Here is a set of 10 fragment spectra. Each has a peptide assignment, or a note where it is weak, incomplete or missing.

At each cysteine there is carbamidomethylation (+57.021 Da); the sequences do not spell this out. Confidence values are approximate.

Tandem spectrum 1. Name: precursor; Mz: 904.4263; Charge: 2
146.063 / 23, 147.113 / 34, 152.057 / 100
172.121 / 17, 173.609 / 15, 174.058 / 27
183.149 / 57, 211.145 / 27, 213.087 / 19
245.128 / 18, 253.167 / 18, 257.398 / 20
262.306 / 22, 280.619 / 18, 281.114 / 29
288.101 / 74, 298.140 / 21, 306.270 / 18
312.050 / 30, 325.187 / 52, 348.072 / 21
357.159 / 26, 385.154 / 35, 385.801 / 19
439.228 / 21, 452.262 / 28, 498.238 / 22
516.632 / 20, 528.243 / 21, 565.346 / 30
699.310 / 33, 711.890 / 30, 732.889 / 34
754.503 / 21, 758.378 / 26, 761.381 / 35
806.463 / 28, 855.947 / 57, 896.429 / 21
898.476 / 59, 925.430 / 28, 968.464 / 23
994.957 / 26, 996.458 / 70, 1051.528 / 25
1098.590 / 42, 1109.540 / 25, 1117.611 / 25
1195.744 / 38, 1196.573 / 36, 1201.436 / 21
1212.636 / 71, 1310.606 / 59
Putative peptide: [Acetyl]-MNPINSLAFDLHS[Phospho]VK
Chance of being right: 99%
Elemental formula: C77H123N20O26PS
Calculated mass: 1806.8376 Da
Matched intensity: 51%
Fragment assignments:
a(1)+ 146.06
y(1)+ 147.11
b(1)+ 174.06
int(PI-CO) 183.15
int(PI) 211.15
b(2)+ 288.10
int(NPI) 325.19
a(3)+ 357.16
b(3)+ 385.15
int(NPIN) 439.23
y(4)-H3PO4+ 452.26
b(4)+ 498.24
y(5)-H3PO4+ 565.35
b(6)+ 699.31
y(13)-H3PO4++ 711.89
y(8)-H3PO4+ 898.48
y(8)+ 996.46
y(10)-H3PO4+ 1098.59
y(9)+ 1109.54
y(10)+ 1196.57
y(11)-H3PO4+ 1212.64
y(11)+ 1310.61

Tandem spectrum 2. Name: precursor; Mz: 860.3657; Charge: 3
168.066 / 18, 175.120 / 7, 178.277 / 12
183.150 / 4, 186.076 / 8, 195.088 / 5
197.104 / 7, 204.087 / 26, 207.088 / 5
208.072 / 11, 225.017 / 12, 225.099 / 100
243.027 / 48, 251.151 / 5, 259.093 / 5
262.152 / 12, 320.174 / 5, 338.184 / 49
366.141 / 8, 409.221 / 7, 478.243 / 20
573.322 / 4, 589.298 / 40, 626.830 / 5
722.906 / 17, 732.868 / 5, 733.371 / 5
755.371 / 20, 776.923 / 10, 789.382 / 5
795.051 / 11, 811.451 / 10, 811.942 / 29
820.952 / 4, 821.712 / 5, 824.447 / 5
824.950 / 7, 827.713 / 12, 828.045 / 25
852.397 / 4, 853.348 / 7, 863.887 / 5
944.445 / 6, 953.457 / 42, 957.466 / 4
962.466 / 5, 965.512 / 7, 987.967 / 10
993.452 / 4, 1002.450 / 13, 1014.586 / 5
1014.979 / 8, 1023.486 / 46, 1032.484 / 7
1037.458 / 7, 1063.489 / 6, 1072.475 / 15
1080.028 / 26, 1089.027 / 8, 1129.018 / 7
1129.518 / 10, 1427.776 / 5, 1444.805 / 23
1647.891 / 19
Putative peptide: SHIAS[Phospho]PSPCPDRMPLPS[Phospho]PTESR
Chance of being right: 98%
Elemental formula: C101H165N31O40P2S2
Calculated mass: 2578.0747 Da
Matched intensity: 49%
Fragment assignments:
y(1)+ 175.12
a(2)+ 197.10
b(2)-H2O+ 207.09
b(2)+ 225.10
int(HI) 251.15
y(2)+ 262.15
b(3)-H2O+ 320.17
b(3)+ 338.18
b(4)+ 409.22
b(5)-H3PO4+ 478.24
y(5)+ 589.30
y(11)-H3PO4++ 626.83
y(13)-H3PO4++ 732.87
y(13)-H3PO4++ M+1 733.37
y(7)-H3PO4+ 755.37
p-H3PO4+++ 827.71
p-H3PO4+++ M+1 828.05
y(7)+ 853.35
b(15)++ 863.89
y(17)-H3PO4++ 953.46
y(9)-H3PO4+ 965.51
y(17)++ 1002.45
y(9)+ 1063.49
y(19)-H3PO4++ 1072.48
y(20)-H3PO4++ 1129.02
y(20)-H3PO4++ M+1 1129.52

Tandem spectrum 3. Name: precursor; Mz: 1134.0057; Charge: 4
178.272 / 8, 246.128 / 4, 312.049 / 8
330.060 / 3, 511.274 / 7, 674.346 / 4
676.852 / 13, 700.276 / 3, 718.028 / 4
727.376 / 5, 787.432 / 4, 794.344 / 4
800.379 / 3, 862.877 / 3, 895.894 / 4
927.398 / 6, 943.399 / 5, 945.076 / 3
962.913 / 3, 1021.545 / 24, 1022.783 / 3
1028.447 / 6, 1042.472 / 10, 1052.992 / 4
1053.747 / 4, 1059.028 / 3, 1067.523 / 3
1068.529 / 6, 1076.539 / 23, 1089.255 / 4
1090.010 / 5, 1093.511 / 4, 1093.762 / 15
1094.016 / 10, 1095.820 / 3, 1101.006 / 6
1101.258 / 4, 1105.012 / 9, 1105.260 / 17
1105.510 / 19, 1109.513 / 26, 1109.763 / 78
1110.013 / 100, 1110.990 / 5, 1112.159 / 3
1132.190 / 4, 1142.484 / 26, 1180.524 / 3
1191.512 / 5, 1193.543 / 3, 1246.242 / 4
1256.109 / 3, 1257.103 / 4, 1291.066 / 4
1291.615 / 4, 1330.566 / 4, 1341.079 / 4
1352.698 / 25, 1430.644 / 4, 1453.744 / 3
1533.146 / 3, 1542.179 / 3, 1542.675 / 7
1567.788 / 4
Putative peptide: unassigned

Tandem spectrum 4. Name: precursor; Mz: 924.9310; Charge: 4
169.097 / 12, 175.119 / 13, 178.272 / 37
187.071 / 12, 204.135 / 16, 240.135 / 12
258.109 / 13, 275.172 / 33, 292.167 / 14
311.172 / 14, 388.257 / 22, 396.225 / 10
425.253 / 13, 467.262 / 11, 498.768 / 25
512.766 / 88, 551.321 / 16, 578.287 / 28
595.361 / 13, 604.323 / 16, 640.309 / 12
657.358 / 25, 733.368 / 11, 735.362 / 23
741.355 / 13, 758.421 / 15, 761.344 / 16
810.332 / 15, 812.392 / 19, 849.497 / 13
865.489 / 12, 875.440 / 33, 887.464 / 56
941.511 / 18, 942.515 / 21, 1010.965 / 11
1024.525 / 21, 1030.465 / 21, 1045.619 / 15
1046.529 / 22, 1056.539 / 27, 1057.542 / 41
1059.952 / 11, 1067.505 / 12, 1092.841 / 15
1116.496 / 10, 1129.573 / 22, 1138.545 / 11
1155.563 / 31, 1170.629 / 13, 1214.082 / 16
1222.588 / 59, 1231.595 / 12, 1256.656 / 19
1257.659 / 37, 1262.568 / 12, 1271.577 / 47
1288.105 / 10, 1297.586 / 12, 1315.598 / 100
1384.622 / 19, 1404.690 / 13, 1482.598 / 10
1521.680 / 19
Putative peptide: unassigned

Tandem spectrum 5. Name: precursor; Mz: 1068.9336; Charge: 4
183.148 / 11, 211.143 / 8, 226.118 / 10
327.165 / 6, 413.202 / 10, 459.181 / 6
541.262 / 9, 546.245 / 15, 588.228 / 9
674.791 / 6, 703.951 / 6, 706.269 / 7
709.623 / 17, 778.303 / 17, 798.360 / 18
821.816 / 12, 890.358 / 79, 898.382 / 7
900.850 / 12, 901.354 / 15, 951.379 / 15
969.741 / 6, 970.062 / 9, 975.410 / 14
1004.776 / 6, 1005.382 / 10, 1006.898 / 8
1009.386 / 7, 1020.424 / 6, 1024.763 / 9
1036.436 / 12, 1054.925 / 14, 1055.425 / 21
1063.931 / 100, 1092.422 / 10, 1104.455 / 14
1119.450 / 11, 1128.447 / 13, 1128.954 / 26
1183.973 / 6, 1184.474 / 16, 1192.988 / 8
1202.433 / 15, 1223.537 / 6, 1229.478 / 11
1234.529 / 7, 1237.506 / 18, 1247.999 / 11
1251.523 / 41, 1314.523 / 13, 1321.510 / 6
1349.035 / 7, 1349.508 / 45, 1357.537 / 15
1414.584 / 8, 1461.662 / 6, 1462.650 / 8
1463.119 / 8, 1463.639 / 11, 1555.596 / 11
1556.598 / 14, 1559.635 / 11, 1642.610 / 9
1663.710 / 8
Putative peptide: S[Phospho]VSYAQHSMMFPISDQQEPQTSASPNDHSDPSCPCNR
Chance of being right: 60%
Alternative assignments: SVSYAQHS[Phospho]MMFPISDQQEPQTSASPNDHSDPSCPCNR - 20%; SVS[Phospho]YAQHSMMFPISDQQEPQTSASPNDHSDPSCPCNR - 20%
The site of the modification is ambiguous.
Fragment assignments (first sequence):
int(PI-CO) 183.15
int(PI) 211.14
int(PQ) 226.12
int(PQT) 327.17
int(PISD) 413.20
int(SDQQ) 459.18
int(PISDQ) 541.26
y(4)+ 546.25
b(12)-H3PO4++ 674.79
y(5)+ 706.27
y(19)+++ 709.62
y(13)++ 778.30
y(14)++ 821.82
y(7)+ 890.36
y(16)++ 900.85
y(16)++ M+1 901.35
y(17)++ 951.38
y(26)+++ 975.41
y(8)+ 1005.38
y(18)-NH3++ 1006.90
y(19)-H2O++ 1054.93
y(19)-NH3++ 1055.43
y(19)++ 1063.93
y(9)+ 1092.42
b(10)-H3PO4+ 1104.46
y(20)-H2O++ 1119.45
y(20)++ 1128.45
y(20)++ M+1 1128.95
y(21)-NH3++ 1183.97
y(21)-NH3++ M+1 1184.47
b(10)+ 1202.43
y(10)+ 1229.48
y(22)-NH3++ 1248.00
b(11)-H3PO4+ 1251.52
a(11)+ 1321.51
y(24)-NH3++ 1349.04
b(11)+ 1349.51
y(24)++ 1357.54
b(13)-H3PO4+ 1461.66
b(13)-H3PO4+ M+1 1462.65
b(13)-H3PO4+ M+2 1463.64
y(13)+ 1555.60
y(13)+ M+1 1556.60
b(13)+ 1559.64
y(14)+ 1642.61
b(15)-H3PO4+ 1663.71

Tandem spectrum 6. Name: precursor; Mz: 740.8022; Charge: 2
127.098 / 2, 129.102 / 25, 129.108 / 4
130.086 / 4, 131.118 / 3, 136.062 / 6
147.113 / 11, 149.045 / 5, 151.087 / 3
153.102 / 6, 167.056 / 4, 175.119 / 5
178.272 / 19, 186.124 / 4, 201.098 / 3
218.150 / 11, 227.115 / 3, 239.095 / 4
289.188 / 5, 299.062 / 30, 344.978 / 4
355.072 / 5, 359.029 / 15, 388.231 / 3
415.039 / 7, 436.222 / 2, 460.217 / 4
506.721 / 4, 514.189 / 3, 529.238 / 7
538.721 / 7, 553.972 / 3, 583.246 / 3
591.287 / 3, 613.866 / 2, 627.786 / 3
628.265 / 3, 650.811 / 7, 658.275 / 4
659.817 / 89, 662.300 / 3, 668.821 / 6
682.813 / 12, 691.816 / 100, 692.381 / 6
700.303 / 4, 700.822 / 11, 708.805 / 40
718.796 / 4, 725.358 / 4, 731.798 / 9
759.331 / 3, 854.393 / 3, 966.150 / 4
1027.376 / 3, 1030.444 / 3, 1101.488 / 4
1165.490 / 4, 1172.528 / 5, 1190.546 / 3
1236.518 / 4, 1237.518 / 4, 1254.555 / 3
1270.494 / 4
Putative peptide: SRSES[Phospho]ETSTM[Oxidation]AAK
Chance of being right: 95%
Elemental formula: C53H94N17O28PS
Calculated mass: 1479.5913 Da
Matched intensity: 45%
Fragment assignments:
y(1)-H2O+ 129.10
y(1)-NH3+ 130.09
y(1)+ 147.11
y(2)+ 218.15
b(2)-NH3+ 227.12
y(3)+ 289.19
y(4)+ 436.22
b(4)+ 460.22
b(9)-H2O++ 514.19
b(5)-H3PO4+ 529.24
b(11)-H3PO4++ 583.25
b(6)-H3PO4+ 658.28
p-H3PO4++ 691.82
p-CH4SO++ 708.81
y(7)+ 725.36
p-H2O++ 731.80
b(7)-H3PO4+ 759.33
y(8)+ 854.39
b(9)-H2O+ 1027.38
b(11)-H3PO4+ 1165.49
b(12)-H3PO4+ 1236.52
b(12)-H3PO4+ M+1 1237.52
b(12)-CH4SO+ 1270.49

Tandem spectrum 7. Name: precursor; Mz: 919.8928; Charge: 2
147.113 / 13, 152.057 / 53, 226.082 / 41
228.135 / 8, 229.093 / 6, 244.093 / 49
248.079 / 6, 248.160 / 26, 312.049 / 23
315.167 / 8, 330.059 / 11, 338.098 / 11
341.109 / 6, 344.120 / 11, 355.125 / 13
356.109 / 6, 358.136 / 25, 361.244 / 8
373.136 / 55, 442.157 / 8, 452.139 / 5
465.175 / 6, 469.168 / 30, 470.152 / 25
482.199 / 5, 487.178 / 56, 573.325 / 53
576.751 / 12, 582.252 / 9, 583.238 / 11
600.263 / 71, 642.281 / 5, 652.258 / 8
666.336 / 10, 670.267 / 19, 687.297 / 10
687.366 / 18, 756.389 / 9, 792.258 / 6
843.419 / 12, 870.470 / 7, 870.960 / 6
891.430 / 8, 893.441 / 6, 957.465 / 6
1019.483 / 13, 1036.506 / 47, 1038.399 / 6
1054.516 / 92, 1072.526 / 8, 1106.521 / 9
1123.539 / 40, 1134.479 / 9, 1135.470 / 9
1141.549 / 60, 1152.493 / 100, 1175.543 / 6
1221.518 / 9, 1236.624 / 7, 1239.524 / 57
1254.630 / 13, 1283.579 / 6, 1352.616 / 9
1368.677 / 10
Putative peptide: [Acetyl]-SNENLSPNSS[Phospho]NPDLTK
Chance of being right: 75%
Alternative assignments: [Acetyl]-SNENLSPNS[Phospho]SNPDLTK - 25%
The site of the modification is ambiguous.
Fragment assignments (first sequence):
y(1)+ 147.11
b(2)-H2O+ 226.08
int(NL) 228.14
b(2)+ 244.09
y(2)+ 248.16
int(NLS) 315.17
b(3)-H2O+ 355.13
b(3)-NH3+ 356.11
int(NEN) 358.14
y(3)+ 361.24
b(3)+ 373.14
b(4)-H2O+ 469.17
b(4)-NH3+ 470.15
b(4)+ 487.18
y(5)+ 573.33
y(10)++ 576.75
b(5)-H2O+ 582.25
b(5)-NH3+ 583.24
b(5)+ 600.26
b(6)-NH3+ 670.27
b(6)+ 687.30
y(6)+ 687.37
y(7)-H3PO4+ 756.39
y(8)-H3PO4+ 843.42
y(9)-H3PO4+ 957.47
y(10)-H3PO4+ 1054.52
y(10)-H2O+ 1134.48
y(10)-NH3+ 1135.47
y(11)-H3PO4+ 1141.55
y(10)+ 1152.49
y(11)-H2O+ 1221.52
y(11)+ 1239.52
y(12)-H3PO4+ 1254.63
y(12)+ 1352.62
y(13)-H3PO4+ 1368.68

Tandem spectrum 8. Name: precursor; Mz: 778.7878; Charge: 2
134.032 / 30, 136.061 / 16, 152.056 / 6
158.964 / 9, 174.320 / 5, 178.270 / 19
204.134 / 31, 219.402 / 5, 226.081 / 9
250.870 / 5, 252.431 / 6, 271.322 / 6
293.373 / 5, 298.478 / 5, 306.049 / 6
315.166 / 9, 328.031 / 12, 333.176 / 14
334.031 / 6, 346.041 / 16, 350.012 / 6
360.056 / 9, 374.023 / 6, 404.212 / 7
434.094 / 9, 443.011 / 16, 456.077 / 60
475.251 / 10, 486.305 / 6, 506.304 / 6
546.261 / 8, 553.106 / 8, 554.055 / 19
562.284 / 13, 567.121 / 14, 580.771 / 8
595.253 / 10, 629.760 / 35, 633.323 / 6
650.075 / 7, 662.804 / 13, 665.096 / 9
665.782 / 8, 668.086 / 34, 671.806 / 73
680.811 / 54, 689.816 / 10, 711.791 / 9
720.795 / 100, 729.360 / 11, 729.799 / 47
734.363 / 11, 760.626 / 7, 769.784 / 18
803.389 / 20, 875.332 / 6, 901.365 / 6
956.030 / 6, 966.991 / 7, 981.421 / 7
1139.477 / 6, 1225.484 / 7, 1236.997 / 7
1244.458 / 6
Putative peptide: EAS[Phospho]CKS[Phospho]TASAAEGK
Chance of being right: 98%
Elemental formula: C54H95N17O30P2S
Calculated mass: 1555.5627 Da
Matched intensity: 25%
Fragment assignments:
y(2)+ 204.13
y(3)-H2O+ 315.17
y(3)+ 333.18
y(4)+ 404.21
y(5)+ 475.25
y(11)-H3PO4++ 546.26
y(6)+ 562.28
y(11)++ 595.25
y(12)-H3PO4++ 629.76
y(7)+ 633.32
p-H3PO4++ 729.80
y(8)+ 734.36
p-H2O++ 769.78
y(9)-H3PO4+ 803.39
y(9)+ 901.37

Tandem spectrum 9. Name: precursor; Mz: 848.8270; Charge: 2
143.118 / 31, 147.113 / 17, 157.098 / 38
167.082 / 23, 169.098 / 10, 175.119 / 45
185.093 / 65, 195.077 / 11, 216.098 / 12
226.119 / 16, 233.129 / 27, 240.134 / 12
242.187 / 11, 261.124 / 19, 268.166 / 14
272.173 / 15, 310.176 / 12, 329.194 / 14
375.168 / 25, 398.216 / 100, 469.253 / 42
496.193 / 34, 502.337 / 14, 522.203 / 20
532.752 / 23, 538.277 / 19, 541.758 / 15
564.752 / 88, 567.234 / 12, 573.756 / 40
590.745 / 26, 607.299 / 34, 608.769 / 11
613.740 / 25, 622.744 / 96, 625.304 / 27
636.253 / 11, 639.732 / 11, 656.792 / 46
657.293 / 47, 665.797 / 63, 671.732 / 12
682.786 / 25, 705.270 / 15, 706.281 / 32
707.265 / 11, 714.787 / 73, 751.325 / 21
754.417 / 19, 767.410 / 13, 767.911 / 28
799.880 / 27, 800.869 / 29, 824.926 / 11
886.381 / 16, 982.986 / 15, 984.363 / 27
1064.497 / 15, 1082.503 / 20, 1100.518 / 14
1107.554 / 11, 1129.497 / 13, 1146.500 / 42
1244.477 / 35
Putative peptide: GLPSPYNM[Oxidation]SS[Phospho]APGS[Phospho]R
Chance of being right: 75%
Alternative assignments: GLPSPYNM[Oxidation]S[Phospho]SAPGS[Phospho]R - 25%
The site of the modification is ambiguous.
Fragment assignments (first sequence):
a(2)+ 143.12
y(1)+ 175.12
int(APG) 226.12
b(3)+ 268.17
int(PYN) 375.17
y(4)-H3PO4+ 398.22
y(5)-H3PO4+ 469.25
y(4)+ 496.19
int(PYNM[Oxidation]) 522.20
y(5)+ 567.23
y(11)-H3PO4++ 622.74
y(6)-H3PO4+ 636.25
y(11)-CH4SO++ 639.73
y(11)++ 671.73
int(PSPYNM[Oxidation]) 706.28
y(13)-H3PO4++ 714.79
y(9)-H3PO4+ 984.36
y(11)-H3PO4+ 1244.48

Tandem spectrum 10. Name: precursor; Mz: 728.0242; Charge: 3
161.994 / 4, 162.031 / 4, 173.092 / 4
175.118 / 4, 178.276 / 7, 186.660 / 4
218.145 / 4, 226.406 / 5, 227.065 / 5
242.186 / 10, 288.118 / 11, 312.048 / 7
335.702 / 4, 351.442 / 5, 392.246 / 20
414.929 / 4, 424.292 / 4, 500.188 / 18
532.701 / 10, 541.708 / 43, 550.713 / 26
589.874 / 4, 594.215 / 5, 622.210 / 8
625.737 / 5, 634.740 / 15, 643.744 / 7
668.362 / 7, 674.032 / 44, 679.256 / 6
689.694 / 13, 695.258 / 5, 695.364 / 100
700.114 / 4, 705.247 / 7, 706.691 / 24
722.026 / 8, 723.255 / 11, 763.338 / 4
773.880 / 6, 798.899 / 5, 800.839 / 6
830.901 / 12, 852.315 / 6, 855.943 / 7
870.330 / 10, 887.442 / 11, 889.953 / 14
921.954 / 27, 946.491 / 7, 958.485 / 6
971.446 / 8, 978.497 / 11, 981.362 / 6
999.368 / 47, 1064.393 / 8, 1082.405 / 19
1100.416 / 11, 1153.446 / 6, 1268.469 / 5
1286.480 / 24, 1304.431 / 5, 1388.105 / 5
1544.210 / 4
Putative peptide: unidentified

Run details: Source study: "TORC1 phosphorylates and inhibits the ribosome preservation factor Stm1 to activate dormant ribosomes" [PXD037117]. The study covers Saccharomyces cerevisiae and Homo sapiens. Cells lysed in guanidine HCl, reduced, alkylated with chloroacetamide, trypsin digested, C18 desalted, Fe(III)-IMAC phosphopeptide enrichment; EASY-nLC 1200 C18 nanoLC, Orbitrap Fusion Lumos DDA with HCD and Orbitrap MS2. The instrument used was Orbitrap Fusion Lumos.